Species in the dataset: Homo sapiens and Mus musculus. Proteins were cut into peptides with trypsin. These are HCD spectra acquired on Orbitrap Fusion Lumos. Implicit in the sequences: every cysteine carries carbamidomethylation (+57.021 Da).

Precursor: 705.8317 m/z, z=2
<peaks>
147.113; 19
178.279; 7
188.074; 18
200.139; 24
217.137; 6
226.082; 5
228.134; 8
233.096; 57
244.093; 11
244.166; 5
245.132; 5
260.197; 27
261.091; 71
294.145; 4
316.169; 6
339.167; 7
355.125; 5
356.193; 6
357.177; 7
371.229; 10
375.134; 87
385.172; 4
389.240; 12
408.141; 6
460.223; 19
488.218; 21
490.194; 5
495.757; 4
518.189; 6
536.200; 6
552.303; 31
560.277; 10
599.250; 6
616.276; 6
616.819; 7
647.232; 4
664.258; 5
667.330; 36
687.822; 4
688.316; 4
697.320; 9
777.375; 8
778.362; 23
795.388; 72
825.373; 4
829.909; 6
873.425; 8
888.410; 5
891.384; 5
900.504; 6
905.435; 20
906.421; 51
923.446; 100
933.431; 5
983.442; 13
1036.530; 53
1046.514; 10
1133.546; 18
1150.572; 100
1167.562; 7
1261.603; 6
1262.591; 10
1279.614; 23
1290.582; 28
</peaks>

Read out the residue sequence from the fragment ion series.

For the precursor at m/z 705.8317 in charge state 2+, the neutral mass is 1409.649 Da.

y ladder (C-terminus first), start = water + proton (19.018):
y1 147.113: +128.095 = K
y2 260.197: +113.084 = L/I
y3 389.240: +129.043 = E
y4 552.303: +163.063 = Y
y5 667.330: +115.027 = D
y6 795.388: +128.058 = Q
y7 923.446: +128.058 = Q
y8 1036.530: +113.084 = L/I
y9 1150.572: +114.042 = N
y10 1279.614: +129.042 = E
From the last y ion up to MH+: 131.04 = M

b series, read from the N-terminus, beginning at a proton (1.007):
b2 261.091: +260.084 = possibly E + M
b3 375.134: +114.043 = N
b4 488.218: +113.084 = L/I
b5 616.276: +128.058 = Q

The matched sequence, MENLQQDYELK, has a theoretical mass of 1409.650 Da. The steps do not tell L from I, so the letters chosen there are not shown by the ladders.

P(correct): 99%
Assignments: 923.446: y7, 1150.572: y9, 375.134: b3, 795.388: y6, 261.091: b2, 233.096: a2, 1036.530: y8, 906.421: y7-NH3, 667.330: y5, 552.303: y4, 260.197: y2, 200.139: internal NL-CO, 1279.614: y10, 778.362: y6-NH3, 488.218: b4, 905.435: y7-H2O, 460.223: a4, 147.113: y1, 1133.546: y9-NH3, 389.240: y3, 244.093: internal EN, 371.229: y3-H2O, 1262.591: y10-NH3, 697.320: precursor-NH3 2+, 777.375: y6-H2O, 228.134: internal NL, 339.167: internal ENL-H2O, 357.177: internal ENL, 408.141: internal DYE, 599.250: b5-NH3, 616.276: b5, 356.193: internal NLQ, 536.200: internal QDYE, 1261.603: y10-H2O, 226.082: internal EN-H2O
Probably co-isolated: IMAISAGDAYASNK/2 at m/z 706.35, with 245.132: b2, 316.169: b3, 825.373: y8, 983.442: y10, 1167.562: y12